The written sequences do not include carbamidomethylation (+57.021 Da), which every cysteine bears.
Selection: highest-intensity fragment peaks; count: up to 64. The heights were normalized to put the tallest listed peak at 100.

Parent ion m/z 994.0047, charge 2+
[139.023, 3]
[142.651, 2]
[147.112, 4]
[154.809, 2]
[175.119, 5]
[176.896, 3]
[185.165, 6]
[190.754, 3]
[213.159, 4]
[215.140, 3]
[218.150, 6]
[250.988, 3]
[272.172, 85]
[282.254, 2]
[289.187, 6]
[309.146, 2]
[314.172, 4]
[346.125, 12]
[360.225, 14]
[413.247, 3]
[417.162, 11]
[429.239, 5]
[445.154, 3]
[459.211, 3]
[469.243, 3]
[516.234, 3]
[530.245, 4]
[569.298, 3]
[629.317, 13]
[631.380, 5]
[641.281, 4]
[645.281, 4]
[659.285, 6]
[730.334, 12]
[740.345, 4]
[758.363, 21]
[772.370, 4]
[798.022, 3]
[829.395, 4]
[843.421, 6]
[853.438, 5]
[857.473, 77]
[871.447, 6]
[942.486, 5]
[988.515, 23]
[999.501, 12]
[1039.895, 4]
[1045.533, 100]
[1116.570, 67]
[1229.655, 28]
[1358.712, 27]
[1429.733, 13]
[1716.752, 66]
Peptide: LVTDEAELAGMPESALAAAK
Certainty: secure
Runners-up: none close
Mods: none
Chemical formula: C85H143N21O31S
Theoretical neutral mass: 1985.9980 Da
Share of listed intensity explained: 67%
Bond coverage: 14 of 19
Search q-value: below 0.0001
From protein: Oligopeptidase A (prlC, P27298)
Taxon: Escherichia coli
Fragment ions: 147.112 y1, 185.165 a2, 213.159 b2, 218.150 y2, 289.187 y3, 314.172 int AEL, 346.125 int TDE, 360.225 y4, 417.162 int TDEA, 429.239 b4, 445.154 int DEAE, 569.298 int PESALA, 629.317 b6, 631.380 y7, 740.345 b7-H2O, 758.363 b7, 853.438 b8-H2O, 857.473 y9, 871.447 b8, 942.486 b9, 988.515 y10, 999.501 b10, 1045.533 y11, 1116.570 y12, 1229.655 y13, 1358.712 y14, 1429.733 y15

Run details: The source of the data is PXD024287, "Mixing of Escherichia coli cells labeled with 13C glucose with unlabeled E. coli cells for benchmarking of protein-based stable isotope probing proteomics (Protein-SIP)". Taxonomy: Escherichia coli. Sample conditions: strain: K-12; material: cell pellet; medium: M9 minimal medium with glucose. The protein sample was treated with trypsin for digestion. Mass spectrometer: Q Exactive Plus. Fragmentation method: HCD.